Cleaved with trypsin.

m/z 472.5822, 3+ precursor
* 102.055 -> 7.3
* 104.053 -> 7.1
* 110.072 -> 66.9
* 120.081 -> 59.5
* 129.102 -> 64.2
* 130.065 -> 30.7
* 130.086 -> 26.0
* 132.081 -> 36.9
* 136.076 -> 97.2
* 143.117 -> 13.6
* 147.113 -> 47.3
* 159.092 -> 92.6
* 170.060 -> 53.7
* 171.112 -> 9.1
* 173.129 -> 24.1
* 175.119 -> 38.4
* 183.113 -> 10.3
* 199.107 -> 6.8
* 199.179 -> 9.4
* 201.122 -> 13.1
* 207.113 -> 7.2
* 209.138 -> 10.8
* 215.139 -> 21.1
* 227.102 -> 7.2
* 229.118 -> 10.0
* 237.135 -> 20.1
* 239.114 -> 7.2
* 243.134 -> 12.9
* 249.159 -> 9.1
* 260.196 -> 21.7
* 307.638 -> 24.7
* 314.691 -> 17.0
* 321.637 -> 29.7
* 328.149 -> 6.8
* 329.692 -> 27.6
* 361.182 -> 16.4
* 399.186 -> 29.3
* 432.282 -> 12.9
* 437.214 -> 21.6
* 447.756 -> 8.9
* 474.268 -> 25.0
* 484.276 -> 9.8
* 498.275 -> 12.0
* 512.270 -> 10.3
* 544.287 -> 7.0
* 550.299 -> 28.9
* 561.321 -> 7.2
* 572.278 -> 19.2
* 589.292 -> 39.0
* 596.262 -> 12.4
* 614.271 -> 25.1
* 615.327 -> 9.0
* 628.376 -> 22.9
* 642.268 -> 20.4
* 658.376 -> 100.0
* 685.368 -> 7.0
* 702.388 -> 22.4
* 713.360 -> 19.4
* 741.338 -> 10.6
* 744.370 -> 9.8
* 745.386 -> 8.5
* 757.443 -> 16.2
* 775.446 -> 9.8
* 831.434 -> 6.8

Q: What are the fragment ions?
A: 147.113 = y1 +K, 260.196 = y2 +I, 432.282 = y4 +TA, 561.321 = y5 +E, 658.376 = y6 +P, 329.692 = y6^2, 757.443 = y7 +V, 447.756 = y8^2 +H, 498.275 = y9^2 +T, 615.327 = y11^2 +SF, 129.102 = y1-H2O, 130.086 = y1-NH3, 328.149 = internal-PET, 399.186 = internal-PETA, 512.270 = internal-PETAI, 102.055 = imm E, 110.072 = imm H, 120.081 = imm F, 159.092 = imm W

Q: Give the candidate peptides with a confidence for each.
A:
  WSFTHVPETAIK [99%]

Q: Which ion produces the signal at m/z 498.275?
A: m/z 498.275 is assigned as y9^2, that is, the last 9 residues (THVPETAIK), charge 2+.

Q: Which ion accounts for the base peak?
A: mz=658.376; ion=y6; description=the last 6 residues (PETAIK), charge 1+

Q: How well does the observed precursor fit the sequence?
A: The m/z should be 472.5821 in theory, so the error is +0.2 ppm.

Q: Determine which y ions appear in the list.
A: y1, y2, y4, y5, y6, y7, y8, y9 and y11.